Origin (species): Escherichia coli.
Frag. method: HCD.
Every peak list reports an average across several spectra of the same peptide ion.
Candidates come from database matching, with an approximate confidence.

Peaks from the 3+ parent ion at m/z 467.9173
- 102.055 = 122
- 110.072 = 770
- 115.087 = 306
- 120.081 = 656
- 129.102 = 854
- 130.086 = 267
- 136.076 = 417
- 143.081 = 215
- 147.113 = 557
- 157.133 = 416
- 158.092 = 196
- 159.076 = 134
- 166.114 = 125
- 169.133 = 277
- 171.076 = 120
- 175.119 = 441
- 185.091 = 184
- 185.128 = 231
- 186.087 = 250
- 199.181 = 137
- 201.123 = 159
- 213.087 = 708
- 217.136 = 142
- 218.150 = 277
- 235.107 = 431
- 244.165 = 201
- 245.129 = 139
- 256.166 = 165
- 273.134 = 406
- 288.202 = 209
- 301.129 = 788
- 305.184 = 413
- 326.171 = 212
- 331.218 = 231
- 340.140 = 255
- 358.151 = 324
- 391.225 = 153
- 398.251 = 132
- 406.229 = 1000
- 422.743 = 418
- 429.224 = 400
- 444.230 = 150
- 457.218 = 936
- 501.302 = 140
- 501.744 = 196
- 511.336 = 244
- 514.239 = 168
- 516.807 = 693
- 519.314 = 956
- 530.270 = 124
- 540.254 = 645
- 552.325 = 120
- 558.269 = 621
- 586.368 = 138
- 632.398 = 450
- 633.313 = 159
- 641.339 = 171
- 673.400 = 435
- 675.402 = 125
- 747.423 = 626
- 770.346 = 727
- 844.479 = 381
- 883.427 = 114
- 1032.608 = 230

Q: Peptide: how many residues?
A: 13 residues in total.

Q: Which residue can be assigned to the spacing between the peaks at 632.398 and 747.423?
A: A residue mass of 115.027, that of aspartate (D), matches the observed gap of 115.025.

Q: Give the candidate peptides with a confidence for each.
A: HYGVTPDILTSAK, 0.99

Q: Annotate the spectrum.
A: 406.229 (y4); 519.314 (y5); 457.218 (b4); 129.102 (y1-H2O); 301.129 (b2); 110.072 (immonium H); 770.346 (b7); 213.087 (internal PD); 540.254 (b5-H2O); 747.423 (y7); 558.269 (b5); 147.113 (y1); 632.398 (y6); 422.743 (y8++); 136.076 (immonium Y); 305.184 (y3); 273.134 (a2); 429.224 (a4); 844.479 (y8); 358.151 (b3); 218.150 (y2); 130.086 (y1-NH3); 340.140 (b3-H2O); 326.171 (internal PDI); 185.091 (internal PD-CO); 201.123 (y2-NH3); 501.302 (y5-H2O); 159.076 (internal SA); 530.270 (a5); 883.427 (b8)